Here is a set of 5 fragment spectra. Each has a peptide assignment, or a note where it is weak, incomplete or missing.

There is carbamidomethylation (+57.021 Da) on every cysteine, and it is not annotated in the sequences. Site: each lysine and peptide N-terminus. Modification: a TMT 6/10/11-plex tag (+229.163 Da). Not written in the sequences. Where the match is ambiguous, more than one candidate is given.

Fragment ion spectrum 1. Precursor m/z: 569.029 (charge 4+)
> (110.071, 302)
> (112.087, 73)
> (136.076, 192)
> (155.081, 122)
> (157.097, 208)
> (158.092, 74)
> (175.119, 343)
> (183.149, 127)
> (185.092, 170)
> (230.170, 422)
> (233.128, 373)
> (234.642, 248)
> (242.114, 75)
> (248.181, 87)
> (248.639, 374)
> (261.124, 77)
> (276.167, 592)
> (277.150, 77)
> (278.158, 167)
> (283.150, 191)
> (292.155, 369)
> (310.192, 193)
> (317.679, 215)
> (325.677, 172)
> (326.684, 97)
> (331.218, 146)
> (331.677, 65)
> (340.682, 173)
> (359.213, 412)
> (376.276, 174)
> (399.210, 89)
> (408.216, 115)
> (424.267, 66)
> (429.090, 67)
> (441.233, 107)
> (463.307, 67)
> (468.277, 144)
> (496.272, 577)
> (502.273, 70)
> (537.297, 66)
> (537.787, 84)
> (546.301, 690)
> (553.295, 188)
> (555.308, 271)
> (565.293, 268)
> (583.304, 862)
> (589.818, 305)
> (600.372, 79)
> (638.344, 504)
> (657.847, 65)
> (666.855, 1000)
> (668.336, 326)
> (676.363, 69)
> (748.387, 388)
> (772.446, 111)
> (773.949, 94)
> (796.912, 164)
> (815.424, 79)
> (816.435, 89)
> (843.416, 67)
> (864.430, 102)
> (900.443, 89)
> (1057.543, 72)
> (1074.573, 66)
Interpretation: EHSPYGPSPLGRPPS(ph)ETR (confidence 0.90); else EHSPYGPS(ph)PLGRPPSETR (confidence 0.05)
Same sequence; the site is what is uncertain.
From protein: Melanoma inhibitory activity protein 2 (Mia2, A0A8I5ZSK4)
Taxon: Rattus norvegicus
Peak annotations, assuming the first:
> (110.071, 302) <Imm-H>
> (112.087, 73) <Imm-R-NH3>
> (136.076, 192) <Imm-Y>
> (155.081, 122) <GP internal>
> (157.097, 208) <SP-CO internal>
> (158.092, 74) <y1-NH3>
> (175.119, 343) <y1>
> (183.149, 127) <?>
> (185.092, 170) <SP internal>
> (230.170, 422) <whole tag>
> (233.128, 373) <PY-CO internal>
> (234.642, 248) <?>
> (242.114, 75) <GPS internal>
> (248.181, 87) <?>
> (248.639, 374) <b2²⁺>
> (261.124, 77) <PY internal>
> (276.167, 592) <y2>
> (277.150, 77) <?>
> (278.158, 167) <?>
> (283.150, 191) <b3-H2O²⁺>
> (292.155, 369) <b3²⁺>
> (310.192, 193) <?>
> (317.679, 215) <?>
> (325.677, 172) <?>
> (326.684, 97) <?>
> (331.218, 146) <a1>
> (331.677, 65) <b4-H2O²⁺>
> (340.682, 173) <b4²⁺>
> (359.213, 412) <b1>
> (376.276, 174) <?>
> (399.210, 89) <?>
> (408.216, 115) <?>
> (424.267, 66) <PLGR internal>
> (429.090, 67) <?>
> (441.233, 107) <y8-H3PO4²⁺>
> (463.307, 67) <?>
> (468.277, 144) <a2>
> (496.272, 577) <b2>
> (502.273, 70) <?>
> (537.297, 66) <?>
> (537.787, 84) <?>
> (546.301, 690) <y10-H3PO4²⁺>
> (553.295, 188) <?>
> (555.308, 271) <a3>
> (565.293, 268) <b3-H2O>
> (583.304, 862) <b3>
> (589.818, 305) <y11-H3PO4²⁺>
> (600.372, 79) <?>
> (638.344, 504) <y12-H3PO4²⁺>
> (657.847, 65) <?>
> (666.855, 1000) <y13-H3PO4²⁺>
> (668.336, 326) <y6-H3PO4>
> (676.363, 69) <?>
> (748.387, 388) <y14-H3PO4²⁺>
> (772.446, 111) <?>
> (773.949, 94) <?>
> (796.912, 164) <y15-H3PO4²⁺>
> (815.424, 79) <a5>
> (816.435, 89) <?>
> (843.416, 67) <b5>
> (864.430, 102) <?>
> (900.443, 89) <b6>
> (1057.543, 72) <?>
> (1074.573, 66) <?>

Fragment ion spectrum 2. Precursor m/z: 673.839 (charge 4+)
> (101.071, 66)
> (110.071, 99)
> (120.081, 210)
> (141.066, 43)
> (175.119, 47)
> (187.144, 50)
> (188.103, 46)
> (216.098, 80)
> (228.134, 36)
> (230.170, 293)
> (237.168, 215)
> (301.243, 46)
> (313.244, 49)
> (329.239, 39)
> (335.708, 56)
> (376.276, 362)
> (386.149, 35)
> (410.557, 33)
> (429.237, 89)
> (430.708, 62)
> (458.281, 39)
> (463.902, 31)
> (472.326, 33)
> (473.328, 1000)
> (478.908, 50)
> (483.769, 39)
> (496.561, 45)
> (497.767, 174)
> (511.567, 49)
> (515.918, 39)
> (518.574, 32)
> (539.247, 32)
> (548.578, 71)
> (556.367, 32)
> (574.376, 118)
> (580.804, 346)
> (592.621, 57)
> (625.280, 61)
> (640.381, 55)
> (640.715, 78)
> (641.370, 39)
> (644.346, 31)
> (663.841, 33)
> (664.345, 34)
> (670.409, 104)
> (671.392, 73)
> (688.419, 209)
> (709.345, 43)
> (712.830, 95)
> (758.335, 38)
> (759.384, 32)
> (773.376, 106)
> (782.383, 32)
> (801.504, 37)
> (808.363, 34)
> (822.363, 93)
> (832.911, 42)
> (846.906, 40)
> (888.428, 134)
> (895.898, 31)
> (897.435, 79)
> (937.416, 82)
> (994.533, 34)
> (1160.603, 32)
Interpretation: VEEGGRHPS(ph)PCQFTINTPK (confidence 0.99)
From protein: Histone-lysine N-methyltransferase 2D (Kmt2d, A0A0G2JVD6)
Taxon: Rattus norvegicus
Peak annotations:
> (101.071, 66) <Imm-Q>
> (110.071, 99) <Imm-H>
> (120.081, 210) <Imm-F>
> (141.066, 43) <?>
> (175.119, 47) <?>
> (187.144, 50) <?>
> (188.103, 46) <NT-CO internal>
> (216.098, 80) <NT internal>
> (228.134, 36) <IN internal>
> (230.170, 293) <whole tag>
> (237.168, 215) <y2²⁺>
> (301.243, 46) <a1>
> (313.244, 49) <?>
> (329.239, 39) <b1>
> (335.708, 56) <y4-H2O²⁺>
> (376.276, 362) <y1>
> (386.149, 35) <PCQ internal>
> (410.557, 33) <?>
> (429.237, 89) <b6²⁺>
> (430.708, 62) <?>
> (458.281, 39) <b2>
> (463.902, 31) <?>
> (472.326, 33) <?>
> (473.328, 1000) <y2>
> (478.908, 50) <?>
> (483.769, 39) <?>
> (496.561, 45) <?>
> (497.767, 174) <b7²⁺>
> (511.567, 49) <?>
> (515.918, 39) <?>
> (518.574, 32) <?>
> (539.247, 32) <?>
> (548.578, 71) <b12³⁺>
> (556.367, 32) <y3-H2O>
> (574.376, 118) <y3>
> (580.804, 346) <b9-H3PO4²⁺>
> (592.621, 57) <?>
> (625.280, 61) <?>
> (640.381, 55) <?>
> (640.715, 78) <?>
> (641.370, 39) <?>
> (644.346, 31) <b4>
> (663.841, 33) <?>
> (664.345, 34) <?>
> (670.409, 104) <y4-H2O>
> (671.392, 73) <y4-NH3>
> (688.419, 209) <y4>
> (709.345, 43) <b11-H3PO4²⁺>
> (712.830, 95) <?>
> (758.335, 38) <b11²⁺>
> (759.384, 32) <?>
> (773.376, 106) <b12-H3PO4²⁺>
> (782.383, 32) <?>
> (801.504, 37) <y5>
> (808.363, 34) <?>
> (822.363, 93) <b12²⁺>
> (832.911, 42) <?>
> (846.906, 40) <b13-H3PO4²⁺>
> (888.428, 134) <?>
> (895.898, 31) <b13²⁺>
> (897.435, 79) <b14-H3PO4²⁺>
> (937.416, 82) <b14-H2O²⁺>
> (994.533, 34) <b7>
> (1160.603, 32) <b9-H3PO4>

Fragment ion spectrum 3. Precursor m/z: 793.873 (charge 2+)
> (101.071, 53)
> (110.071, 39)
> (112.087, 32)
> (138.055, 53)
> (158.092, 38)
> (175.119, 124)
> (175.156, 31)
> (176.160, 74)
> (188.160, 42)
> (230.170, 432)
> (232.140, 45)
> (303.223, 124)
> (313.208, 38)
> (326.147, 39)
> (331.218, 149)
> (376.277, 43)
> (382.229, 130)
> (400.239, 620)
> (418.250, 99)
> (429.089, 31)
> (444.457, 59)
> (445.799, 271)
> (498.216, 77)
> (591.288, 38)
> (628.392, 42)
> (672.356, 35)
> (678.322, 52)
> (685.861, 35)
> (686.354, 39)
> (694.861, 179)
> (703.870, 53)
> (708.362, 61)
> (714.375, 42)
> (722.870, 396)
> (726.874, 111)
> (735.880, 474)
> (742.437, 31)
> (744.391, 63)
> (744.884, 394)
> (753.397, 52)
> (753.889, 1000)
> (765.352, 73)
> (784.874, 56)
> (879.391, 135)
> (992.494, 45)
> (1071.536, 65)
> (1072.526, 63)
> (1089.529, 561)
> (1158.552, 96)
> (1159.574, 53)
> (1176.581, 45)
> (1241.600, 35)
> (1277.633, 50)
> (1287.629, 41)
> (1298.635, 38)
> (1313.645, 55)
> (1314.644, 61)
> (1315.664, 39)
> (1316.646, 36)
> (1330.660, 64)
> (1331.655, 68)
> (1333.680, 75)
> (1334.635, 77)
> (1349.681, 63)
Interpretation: TS(ph)PLNSSGSSQGR (confidence 0.99)
From protein: Poly(A) polymerase (Papola, A0A8I6A6U9)
Taxon: Rattus norvegicus
Peak annotations:
> (101.071, 53) <Imm-Q>
> (110.071, 39) <?>
> (112.087, 32) <Imm-R-NH3>
> (138.055, 53) <?>
> (158.092, 38) <y1-NH3>
> (175.119, 124) <y1>
> (175.156, 31) <?>
> (176.160, 74) <?>
> (188.160, 42) <?>
> (230.170, 432) <whole tag>
> (232.140, 45) <y2>
> (303.223, 124) <a1>
> (313.208, 38) <?>
> (326.147, 39) <?>
> (331.218, 149) <b1>
> (376.277, 43) <?>
> (382.229, 130) <?>
> (400.239, 620) <b2-H3PO4>
> (418.250, 99) <?>
> (429.089, 31) <?>
> (444.457, 59) <?>
> (445.799, 271) <?>
> (498.216, 77) <b2>
> (591.288, 38) <y6>
> (628.392, 42) <?>
> (672.356, 35) <?>
> (678.322, 52) <y7>
> (685.861, 35) <?>
> (686.354, 39) <?>
> (694.861, 179) <?>
> (703.870, 53) <?>
> (708.362, 61) <?>
> (714.375, 42) <?>
> (722.870, 396) <?>
> (726.874, 111) <?>
> (735.880, 474) <?>
> (742.437, 31) <?>
> (744.391, 63) <?>
> (744.884, 394) <p-H3PO4²⁺>
> (753.397, 52) <?>
> (753.889, 1000) <?>
> (765.352, 73) <y8>
> (784.874, 56) <p-H2O²⁺>
> (879.391, 135) <y9>
> (992.494, 45) <?>
> (1071.536, 65) <?>
> (1072.526, 63) <?>
> (1089.529, 561) <y11>
> (1158.552, 96) <y12-H3PO4>
> (1159.574, 53) <?>
> (1176.581, 45) <?>
> (1241.600, 35) <?>
> (1277.633, 50) <?>
> (1287.629, 41) <?>
> (1298.635, 38) <?>
> (1313.645, 55) <?>
> (1314.644, 61) <b12-H3PO4>
> (1315.664, 39) <?>
> (1316.646, 36) <?>
> (1330.660, 64) <?>
> (1331.655, 68) <?>
> (1333.680, 75) <?>
> (1334.635, 77) <?>
> (1349.681, 63) <?>

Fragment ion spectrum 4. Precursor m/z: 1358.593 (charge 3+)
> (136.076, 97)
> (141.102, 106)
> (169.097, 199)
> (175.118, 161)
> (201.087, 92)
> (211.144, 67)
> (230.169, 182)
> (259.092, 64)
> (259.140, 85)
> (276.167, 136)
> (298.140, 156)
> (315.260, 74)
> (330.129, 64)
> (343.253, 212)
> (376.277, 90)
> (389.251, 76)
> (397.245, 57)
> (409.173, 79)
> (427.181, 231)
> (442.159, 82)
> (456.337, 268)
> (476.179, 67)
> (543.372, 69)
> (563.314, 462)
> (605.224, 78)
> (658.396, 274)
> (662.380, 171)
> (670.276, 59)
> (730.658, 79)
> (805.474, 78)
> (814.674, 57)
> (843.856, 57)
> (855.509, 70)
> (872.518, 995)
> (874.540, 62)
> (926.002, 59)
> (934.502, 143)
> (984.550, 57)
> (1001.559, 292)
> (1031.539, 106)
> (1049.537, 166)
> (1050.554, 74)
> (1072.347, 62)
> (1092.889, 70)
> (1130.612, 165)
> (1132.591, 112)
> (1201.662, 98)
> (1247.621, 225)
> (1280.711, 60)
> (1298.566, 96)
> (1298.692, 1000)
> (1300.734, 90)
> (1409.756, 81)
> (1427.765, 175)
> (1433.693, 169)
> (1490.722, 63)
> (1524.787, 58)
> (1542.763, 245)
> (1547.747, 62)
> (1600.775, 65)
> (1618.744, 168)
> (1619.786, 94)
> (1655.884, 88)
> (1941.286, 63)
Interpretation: LISDFEDT(ph)DGEGGAYT(ph)DNELDEPAEEPLVSSITR (confidence 0.60); else LISDFEDT(ph)DGEGGAY(ph)TDNELDEPAEEPLVSSITR (confidence 0.40)
Same sequence; the site is what is uncertain.
Peak annotations, assuming the first:
> (136.076, 97) <Imm-Y>
> (141.102, 106) <PA-CO internal>
> (169.097, 199) <PA internal>
> (175.118, 161) <y1>
> (201.087, 92) <AE internal>
> (211.144, 67) <PL internal>
> (230.169, 182) <whole tag>
> (259.092, 64) <EE internal>
> (259.140, 85) <y2-NH3>
> (276.167, 136) <y2>
> (298.140, 156) <EPA internal>
> (315.260, 74) <a1>
> (330.129, 64) <AEE internal>
> (343.253, 212) <b1>
> (376.277, 90) <?>
> (389.251, 76) <y3>
> (397.245, 57) <PLVS internal>
> (409.173, 79) <?>
> (427.181, 231) <EPAE internal>
> (442.159, 82) <?>
> (456.337, 268) <b2>
> (476.179, 67) <?>
> (543.372, 69) <b3>
> (563.314, 462) <y5>
> (605.224, 78) <?>
> (658.396, 274) <b4>
> (662.380, 171) <y6>
> (670.276, 59) <?>
> (730.658, 79) <?>
> (805.474, 78) <b5>
> (814.674, 57) <?>
> (843.856, 57) <?>
> (855.509, 70) <?>
> (872.518, 995) <y8>
> (874.540, 62) <?>
> (926.002, 59) <?>
> (934.502, 143) <b6>
> (984.550, 57) <y9-NH3>
> (1001.559, 292) <y9>
> (1031.539, 106) <b7-H2O>
> (1049.537, 166) <b7>
> (1050.554, 74) <?>
> (1072.347, 62) <?>
> (1092.889, 70) <?>
> (1130.612, 165) <y10>
> (1132.591, 112) <?>
> (1201.662, 98) <?>
> (1247.621, 225) <?>
> (1280.711, 60) <?>
> (1298.566, 96) <?>
> (1298.692, 1000) <y12>
> (1300.734, 90) <?>
> (1409.756, 81) <?>
> (1427.765, 175) <?>
> (1433.693, 169) <?>
> (1490.722, 63) <?>
> (1524.787, 58) <?>
> (1542.763, 245) <y14>
> (1547.747, 62) <?>
> (1600.775, 65) <?>
> (1618.744, 168) <b14-H3PO4>
> (1619.786, 94) <?>
> (1655.884, 88) <?>
> (1941.286, 63) <?>

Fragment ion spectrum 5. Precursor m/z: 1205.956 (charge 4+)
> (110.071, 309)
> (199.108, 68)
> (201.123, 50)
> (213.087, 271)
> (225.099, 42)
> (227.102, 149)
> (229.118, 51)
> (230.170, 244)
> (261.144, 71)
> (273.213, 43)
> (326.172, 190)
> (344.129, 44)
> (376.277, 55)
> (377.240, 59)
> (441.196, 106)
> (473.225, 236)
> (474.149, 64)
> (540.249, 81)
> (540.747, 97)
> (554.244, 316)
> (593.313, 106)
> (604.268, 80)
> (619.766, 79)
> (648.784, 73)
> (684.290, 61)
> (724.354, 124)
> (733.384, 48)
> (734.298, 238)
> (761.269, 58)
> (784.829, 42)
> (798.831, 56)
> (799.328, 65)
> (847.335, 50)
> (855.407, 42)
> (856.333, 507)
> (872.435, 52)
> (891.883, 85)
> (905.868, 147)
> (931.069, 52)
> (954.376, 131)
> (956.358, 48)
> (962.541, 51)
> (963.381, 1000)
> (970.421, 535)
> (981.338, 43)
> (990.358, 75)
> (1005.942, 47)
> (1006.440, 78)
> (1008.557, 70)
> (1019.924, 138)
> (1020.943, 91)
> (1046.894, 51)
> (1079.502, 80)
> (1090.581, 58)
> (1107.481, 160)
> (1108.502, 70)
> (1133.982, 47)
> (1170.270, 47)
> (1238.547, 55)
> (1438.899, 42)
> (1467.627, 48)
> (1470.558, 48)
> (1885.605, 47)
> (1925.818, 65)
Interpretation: FSEMMDHMGGDEDADLPEVDGADDDS(ph)QDS(ph)DDEKMPDLE (confidence 0.90)
From protein: Prostaglandin E synthase 3 (Ptges3l1, Q5PQL9)
Taxon: Rattus norvegicus
Peak annotations:
> (110.071, 309) <Imm-H>
> (199.108, 68) <?>
> (201.123, 50) <?>
> (213.087, 271) <?>
> (225.099, 42) <?>
> (227.102, 149) <?>
> (229.118, 51) <?>
> (230.170, 244) <whole tag>
> (261.144, 71) <y2>
> (273.213, 43) <?>
> (326.172, 190) <DLP internal>
> (344.129, 44) <MPD internal>
> (376.277, 55) <?>
> (377.240, 59) <b1>
> (441.196, 106) <PEVD internal>
> (473.225, 236) <y4>
> (474.149, 64) <?>
> (540.249, 81) <?>
> (540.747, 97) <?>
> (554.244, 316) <b7²⁺>
> (593.313, 106) <b3>
> (604.268, 80) <y5>
> (619.766, 79) <b8²⁺>
> (648.784, 73) <?>
> (684.290, 61) <?>
> (724.354, 124) <b4>
> (733.384, 48) <?>
> (734.298, 238) <b11²⁺>
> (761.269, 58) <?>
> (784.829, 42) <?>
> (798.831, 56) <?>
> (799.328, 65) <?>
> (847.335, 50) <b13-H2O²⁺>
> (855.407, 42) <?>
> (856.333, 507) <b13²⁺>
> (872.435, 52) <?>
> (891.883, 85) <?>
> (905.868, 147) <?>
> (931.069, 52) <?>
> (954.376, 131) <?>
> (956.358, 48) <?>
> (962.541, 51) <?>
> (963.381, 1000) <?>
> (970.421, 535) <b6>
> (981.338, 43) <?>
> (990.358, 75) <?>
> (1005.942, 47) <?>
> (1006.440, 78) <?>
> (1008.557, 70) <?>
> (1019.924, 138) <?>
> (1020.943, 91) <?>
> (1046.894, 51) <?>
> (1079.502, 80) <?>
> (1090.581, 58) <?>
> (1107.481, 160) <b7>
> (1108.502, 70) <?>
> (1133.982, 47) <?>
> (1170.270, 47) <?>
> (1238.547, 55) <?>
> (1438.899, 42) <?>
> (1467.627, 48) <?>
> (1470.558, 48) <?>
> (1885.605, 47) <?>
> (1925.818, 65) <?>

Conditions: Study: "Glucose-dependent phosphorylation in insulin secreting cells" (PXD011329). Organism(s): Rattus norvegicus. Enzyme: trypsin. Mass spectrometer used: LTQ Orbitrap Elite.